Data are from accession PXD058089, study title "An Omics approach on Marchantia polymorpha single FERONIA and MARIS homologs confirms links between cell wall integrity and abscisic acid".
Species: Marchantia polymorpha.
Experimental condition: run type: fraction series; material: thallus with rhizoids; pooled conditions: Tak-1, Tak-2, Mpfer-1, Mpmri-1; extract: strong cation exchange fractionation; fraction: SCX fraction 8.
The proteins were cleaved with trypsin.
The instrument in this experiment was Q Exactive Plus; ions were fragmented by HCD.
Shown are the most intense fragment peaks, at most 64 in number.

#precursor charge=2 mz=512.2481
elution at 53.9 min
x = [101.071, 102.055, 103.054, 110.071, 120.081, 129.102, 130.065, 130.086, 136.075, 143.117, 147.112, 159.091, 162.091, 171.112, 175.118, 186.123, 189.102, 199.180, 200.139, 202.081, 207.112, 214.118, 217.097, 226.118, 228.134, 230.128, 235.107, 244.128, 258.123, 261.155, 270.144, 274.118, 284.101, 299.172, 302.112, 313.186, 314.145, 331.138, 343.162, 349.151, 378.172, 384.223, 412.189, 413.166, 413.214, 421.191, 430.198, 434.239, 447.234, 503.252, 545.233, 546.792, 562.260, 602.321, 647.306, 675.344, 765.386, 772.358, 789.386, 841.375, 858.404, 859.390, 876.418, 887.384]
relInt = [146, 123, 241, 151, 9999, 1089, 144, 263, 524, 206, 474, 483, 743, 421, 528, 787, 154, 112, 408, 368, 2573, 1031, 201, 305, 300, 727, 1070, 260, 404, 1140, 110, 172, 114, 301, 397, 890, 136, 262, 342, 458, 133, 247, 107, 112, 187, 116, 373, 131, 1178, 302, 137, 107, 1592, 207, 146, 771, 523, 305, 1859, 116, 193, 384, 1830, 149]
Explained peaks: immonium F 120.08, y1-H2O 129.10, y1-NH3 130.09, y1 147.11, immonium W 159.09, internal NI-CO 200.14, internal SN 202.08, a2 207.11, b2-H2O 217.10, internal NI 228.13, b2 235.11, y2-NH3 244.13, y2 261.16, internal DW-CO 274.12, internal DW 302.11, b3-H2O 331.14, internal NID 343.16, b3 349.15, y7-NH3++ 430.20, y3 447.23, y4-NH3 545.23, y4 562.26, y5 675.34, y6-NH3 772.36, y6 789.39, y7-H2O 858.40, y7 876.42
Match: FSNIDWNK
Confidence in the match: 99%
Modifications: none
Bonds covered: 7 of 7
Precursor neutral mass: 1022.482 Da
Residues whose order the peaks leave open: none